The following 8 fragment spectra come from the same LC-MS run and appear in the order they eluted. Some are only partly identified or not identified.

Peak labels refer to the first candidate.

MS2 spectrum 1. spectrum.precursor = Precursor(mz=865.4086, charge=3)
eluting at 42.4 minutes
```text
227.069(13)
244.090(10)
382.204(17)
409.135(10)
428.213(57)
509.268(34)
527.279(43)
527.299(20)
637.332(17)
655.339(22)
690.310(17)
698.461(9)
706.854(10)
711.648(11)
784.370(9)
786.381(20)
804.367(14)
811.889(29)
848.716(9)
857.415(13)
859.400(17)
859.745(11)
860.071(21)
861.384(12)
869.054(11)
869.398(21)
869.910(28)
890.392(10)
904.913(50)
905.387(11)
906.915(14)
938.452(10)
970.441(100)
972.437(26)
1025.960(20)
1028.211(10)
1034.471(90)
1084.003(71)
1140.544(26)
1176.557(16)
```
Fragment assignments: y18++ = 970.44, y19++ = 1034.47, y20++ = 1084.00, b4 = 428.21, y17++ = 904.91, b5 = 527.28, b5-H2O = 509.27, y15++ = 811.89, y21++ = 1140.54, b9 = 972.44, b6 = 655.34, y16++ = 869.40, y19-NH3++ = 1025.96, b7 = 786.38, parent-H2O+++ = 859.40, b6-H2O = 637.33, b2-NH3 = 227.07, b8 = 857.42, b2 = 244.09
Leading candidate: ENALVQMADGNQAQLAM(ox)SHLN(deam)GHK
Reliability: 0.50
Next best: ENALVQMADGN(deam)QAQLAM(ox)SHLNGHK - 0.20; ENALVQMADGNQ(deam)AQLAM(ox)SHLNGHK - 0.05

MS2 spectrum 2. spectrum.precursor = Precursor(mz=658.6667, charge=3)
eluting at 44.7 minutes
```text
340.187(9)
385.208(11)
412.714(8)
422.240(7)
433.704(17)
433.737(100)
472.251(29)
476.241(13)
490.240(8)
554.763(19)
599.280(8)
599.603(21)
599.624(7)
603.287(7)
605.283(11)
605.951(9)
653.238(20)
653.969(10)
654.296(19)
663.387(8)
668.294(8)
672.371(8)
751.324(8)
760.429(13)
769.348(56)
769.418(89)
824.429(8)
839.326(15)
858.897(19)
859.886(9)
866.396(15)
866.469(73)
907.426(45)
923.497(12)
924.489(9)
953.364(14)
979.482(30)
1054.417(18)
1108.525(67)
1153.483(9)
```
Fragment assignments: y8++ = 433.74, y7 = 769.42, y8 = 866.47, b10 = 1108.53, b7 = 769.35, b9 = 979.48, y4 = 472.25, b10++ = 554.76, b8++ = 433.70, b8 = 866.40, y7++ = 385.21, internal PLE = 340.19, b7-H2O = 751.32, b9++ = 490.24, y6 = 672.37, b11++ = 603.29
Leading candidate: TSDRPPDPLEPPSLPAER
Reliability: 0.90
Next best: n/a

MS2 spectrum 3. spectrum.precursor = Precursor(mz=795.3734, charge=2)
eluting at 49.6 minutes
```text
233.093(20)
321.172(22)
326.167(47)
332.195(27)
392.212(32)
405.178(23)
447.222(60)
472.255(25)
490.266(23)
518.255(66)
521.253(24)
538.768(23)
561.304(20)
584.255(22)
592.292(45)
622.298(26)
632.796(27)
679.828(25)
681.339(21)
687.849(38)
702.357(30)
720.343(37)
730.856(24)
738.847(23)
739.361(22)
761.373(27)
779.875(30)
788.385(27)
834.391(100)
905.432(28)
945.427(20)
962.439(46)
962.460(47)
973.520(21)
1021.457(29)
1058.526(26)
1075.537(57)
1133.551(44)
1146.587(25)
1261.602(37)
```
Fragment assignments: no ion series assigned
Leading candidate: unassigned

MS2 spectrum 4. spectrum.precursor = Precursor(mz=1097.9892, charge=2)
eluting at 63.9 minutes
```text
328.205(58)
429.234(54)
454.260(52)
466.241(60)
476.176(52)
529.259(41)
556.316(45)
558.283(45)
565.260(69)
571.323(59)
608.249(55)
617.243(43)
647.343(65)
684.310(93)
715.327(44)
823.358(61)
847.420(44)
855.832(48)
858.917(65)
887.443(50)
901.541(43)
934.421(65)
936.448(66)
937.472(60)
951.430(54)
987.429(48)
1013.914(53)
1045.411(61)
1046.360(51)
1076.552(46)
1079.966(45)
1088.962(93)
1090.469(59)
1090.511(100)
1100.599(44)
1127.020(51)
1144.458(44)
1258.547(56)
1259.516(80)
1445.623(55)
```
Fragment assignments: y5 = 684.31, parent-NH3++ = 1088.96, b8 = 936.45, y8 = 1045.41, y3 = 466.24, y10 = 1258.55, b4 = 429.23
Leading candidate: LDSLSAYWNVNC(cam)SMSYQR via the M+1 peak
Reliability: 0.35
Next best: n/a

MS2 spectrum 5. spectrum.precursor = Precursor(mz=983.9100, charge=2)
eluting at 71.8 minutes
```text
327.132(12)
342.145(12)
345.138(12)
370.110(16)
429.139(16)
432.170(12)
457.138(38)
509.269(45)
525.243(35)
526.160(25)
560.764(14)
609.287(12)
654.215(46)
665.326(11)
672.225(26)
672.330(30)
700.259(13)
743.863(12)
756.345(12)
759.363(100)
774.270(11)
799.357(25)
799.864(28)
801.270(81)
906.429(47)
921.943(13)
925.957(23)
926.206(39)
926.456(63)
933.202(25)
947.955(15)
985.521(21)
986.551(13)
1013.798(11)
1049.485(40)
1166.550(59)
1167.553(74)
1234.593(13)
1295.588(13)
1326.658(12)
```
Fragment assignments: y7 = 759.36, b7 = 801.27, y10 isotope = 1167.55, y10 = 1166.55, y8 = 906.43, b6-H2O = 654.22, y5 = 509.27, b4 = 457.14, y6 = 672.33, y14++ isotope = 799.86, b6 = 672.23, y14++ = 799.36, b5-H2O = 526.16, b3 = 370.11, a4 = 429.14, y11 = 1295.59, internal SSQE = 432.17, internal SQE = 345.14
Leading candidate: C(triox)AFSSQEPYFSYSGAFK
Reliability: 0.85
Next best: n/a

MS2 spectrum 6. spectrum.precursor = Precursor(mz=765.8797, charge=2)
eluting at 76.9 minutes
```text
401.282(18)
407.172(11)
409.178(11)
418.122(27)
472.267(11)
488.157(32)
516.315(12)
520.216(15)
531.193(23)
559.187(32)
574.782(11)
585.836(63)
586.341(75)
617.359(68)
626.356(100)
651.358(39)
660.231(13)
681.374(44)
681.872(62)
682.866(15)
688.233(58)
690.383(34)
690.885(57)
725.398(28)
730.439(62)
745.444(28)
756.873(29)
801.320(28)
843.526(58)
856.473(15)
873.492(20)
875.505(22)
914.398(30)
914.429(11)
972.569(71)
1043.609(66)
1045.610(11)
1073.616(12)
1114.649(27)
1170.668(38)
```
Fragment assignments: y11++ = 626.36, y8 = 972.57, y5 = 617.36, y9 = 1043.61, y6 = 730.44, y12-NH3++ = 681.87, b6 = 688.23, y7 = 843.53, y12++ isotope = 690.89, y12-H2O++ = 681.37, y12++ = 690.38, b5 = 559.19, b4 = 488.16, b8 = 914.40, parent-H2O++ = 756.87, b7 = 801.32, y10 = 1114.65, a5 = 531.19, y3 = 401.28, y4 = 516.32, internal HAAE = 409.18
Leading candidate: C(triox)QHAAEIITDLLR
Reliability: 0.90
Next best: n/a

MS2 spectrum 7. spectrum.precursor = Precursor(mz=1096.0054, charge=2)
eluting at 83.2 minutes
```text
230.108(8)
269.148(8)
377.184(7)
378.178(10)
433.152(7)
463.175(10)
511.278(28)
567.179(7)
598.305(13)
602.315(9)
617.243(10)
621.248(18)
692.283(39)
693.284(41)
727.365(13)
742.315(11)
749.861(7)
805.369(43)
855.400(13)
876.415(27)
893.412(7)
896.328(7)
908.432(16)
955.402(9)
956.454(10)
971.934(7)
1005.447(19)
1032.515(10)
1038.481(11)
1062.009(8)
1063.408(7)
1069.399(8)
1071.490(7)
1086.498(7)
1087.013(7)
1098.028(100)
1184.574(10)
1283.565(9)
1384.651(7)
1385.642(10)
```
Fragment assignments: b7 = 908.43, b5 = 598.31, b6-H2O = 727.37, y11 = 1283.57, y5-NH3 = 602.32, b2 = 269.15
Leading candidate: (+26)-IEIESFYEGEDFSETLTR
Reliability: 0.40
Next best: n/a

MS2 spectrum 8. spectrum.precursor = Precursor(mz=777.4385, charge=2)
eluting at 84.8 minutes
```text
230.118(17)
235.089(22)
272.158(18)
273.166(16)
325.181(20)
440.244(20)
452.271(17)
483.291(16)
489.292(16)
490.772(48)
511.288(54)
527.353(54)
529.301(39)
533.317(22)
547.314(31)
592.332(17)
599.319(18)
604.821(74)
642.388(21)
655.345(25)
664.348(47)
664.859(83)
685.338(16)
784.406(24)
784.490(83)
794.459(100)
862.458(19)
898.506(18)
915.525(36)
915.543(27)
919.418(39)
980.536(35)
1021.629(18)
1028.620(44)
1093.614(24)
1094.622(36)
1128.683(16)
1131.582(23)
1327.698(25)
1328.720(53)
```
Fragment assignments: y11++ = 664.35, y7 = 919.42, y11 = 1327.70, y11-H2O++ = 655.35, y9 = 1131.58, y2 = 235.09
Leading candidate: LLPVLVHTFWIDT
Reliability: 0.60
Next best: n/a

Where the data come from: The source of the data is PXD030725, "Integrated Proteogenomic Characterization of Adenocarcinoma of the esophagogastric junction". Organism: Homo sapiens. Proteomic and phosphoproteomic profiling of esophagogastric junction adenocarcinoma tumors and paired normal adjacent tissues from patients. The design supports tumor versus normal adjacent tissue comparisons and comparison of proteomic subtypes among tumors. Proteolysis: trypsin. Instrument | autoflex.